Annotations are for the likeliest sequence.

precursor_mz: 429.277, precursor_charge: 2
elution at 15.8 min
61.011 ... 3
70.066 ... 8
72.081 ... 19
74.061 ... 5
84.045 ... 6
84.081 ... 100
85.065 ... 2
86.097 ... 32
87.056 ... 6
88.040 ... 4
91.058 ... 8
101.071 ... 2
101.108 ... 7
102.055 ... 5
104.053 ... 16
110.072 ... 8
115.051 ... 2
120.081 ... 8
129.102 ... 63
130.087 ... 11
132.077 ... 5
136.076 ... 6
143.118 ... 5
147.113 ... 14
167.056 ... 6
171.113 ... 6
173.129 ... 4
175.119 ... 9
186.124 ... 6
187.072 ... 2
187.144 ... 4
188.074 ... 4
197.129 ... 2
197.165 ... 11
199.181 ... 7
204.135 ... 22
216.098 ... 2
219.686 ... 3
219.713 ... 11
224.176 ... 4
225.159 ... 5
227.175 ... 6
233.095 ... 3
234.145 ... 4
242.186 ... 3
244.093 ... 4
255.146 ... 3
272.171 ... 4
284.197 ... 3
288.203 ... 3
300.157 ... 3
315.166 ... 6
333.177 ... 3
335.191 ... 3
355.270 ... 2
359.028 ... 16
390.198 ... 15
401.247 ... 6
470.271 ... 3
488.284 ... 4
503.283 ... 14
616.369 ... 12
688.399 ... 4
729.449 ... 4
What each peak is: 147.113 y1 +K | 204.135 y2 +G | 333.177 y3 +E | 390.198 y4 +G | 503.283 y5 +L | 616.369 y6 +I | 729.449 y7 +L | 242.186 b2 +KL | 355.270 b3 +I | 129.102 y1-H2O | 130.087 y1-NH3 | 186.124 y2-H2O | 315.166 y3-H2O | 224.176 b2-H2O | 225.159 b2-NH3 | 101.108 a1 | 244.093 internal GEG | 284.197 internal ILG | 300.157 internal LGE | 84.045 E-H2O immonium | 84.081 K-NH3 immonium | 86.097 L/I immonium | 102.055 E immonium
Possible sequences:
- KLILGEGK [0.99]
Matched intensity: 59%
Bond coverage: 7 of 7
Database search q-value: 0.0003
Species: Plasmodium falciparum
Measured neutral mass: 856.539 Da
Order taken from the database: none

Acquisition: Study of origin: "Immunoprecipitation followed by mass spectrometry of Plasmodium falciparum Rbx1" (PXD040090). Origin (species): Plasmodium falciparum 3D7. Protease: trypsin. MS instrument: Q Exactive HF | fragmentation: HCD.